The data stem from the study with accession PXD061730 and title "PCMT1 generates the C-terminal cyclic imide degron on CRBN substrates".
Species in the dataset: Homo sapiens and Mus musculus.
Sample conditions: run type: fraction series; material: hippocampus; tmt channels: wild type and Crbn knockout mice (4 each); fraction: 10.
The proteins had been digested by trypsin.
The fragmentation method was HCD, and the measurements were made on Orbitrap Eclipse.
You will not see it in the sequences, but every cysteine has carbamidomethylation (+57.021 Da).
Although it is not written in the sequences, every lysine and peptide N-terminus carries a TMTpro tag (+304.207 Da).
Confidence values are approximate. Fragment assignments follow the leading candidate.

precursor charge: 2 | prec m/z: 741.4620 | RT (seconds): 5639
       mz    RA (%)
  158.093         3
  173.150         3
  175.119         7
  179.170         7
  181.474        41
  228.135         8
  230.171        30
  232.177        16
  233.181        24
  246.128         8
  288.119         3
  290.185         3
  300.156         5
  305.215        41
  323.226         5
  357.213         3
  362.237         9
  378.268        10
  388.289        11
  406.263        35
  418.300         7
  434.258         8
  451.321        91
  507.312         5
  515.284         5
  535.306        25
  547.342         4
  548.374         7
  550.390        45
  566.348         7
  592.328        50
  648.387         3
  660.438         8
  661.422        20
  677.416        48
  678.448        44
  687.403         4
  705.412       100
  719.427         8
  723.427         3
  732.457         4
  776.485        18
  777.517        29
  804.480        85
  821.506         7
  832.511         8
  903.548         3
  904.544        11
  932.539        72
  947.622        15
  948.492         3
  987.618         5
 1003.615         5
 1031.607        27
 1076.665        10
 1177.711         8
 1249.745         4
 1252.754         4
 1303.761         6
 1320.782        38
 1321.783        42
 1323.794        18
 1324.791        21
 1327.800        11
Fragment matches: 228.135 int VQ; 300.156 int EGL; 305.215 intact tag; 378.268 a1; 406.263 b1; 451.321 y1; 507.312 a2; 535.306 b2; 550.390 y2; 592.328 b3; 660.438 y3-H2O; 661.422 y3-NH3; 677.416 a4; 678.448 y3; 687.403 b4-H2O; 705.412 b4; 732.457 precursor-H2O++; 776.485 a5; 777.517 y4; 804.480 b5; 904.544 a6; 932.539 b6; 947.622 y6; 1003.615 a7; 1031.607 b7; 1076.665 y7
Match: TEGLVQVK 99%
Mods: only the fixed ones
Monoisotopic mass: 1480.9110 Da
Precursor error: -1.1 ppm
Protein: Complement factor I (Cfi, Q61129)
Position in protein: 126-133
Neutral mass: 1480.909 Da
Order taken from the database: none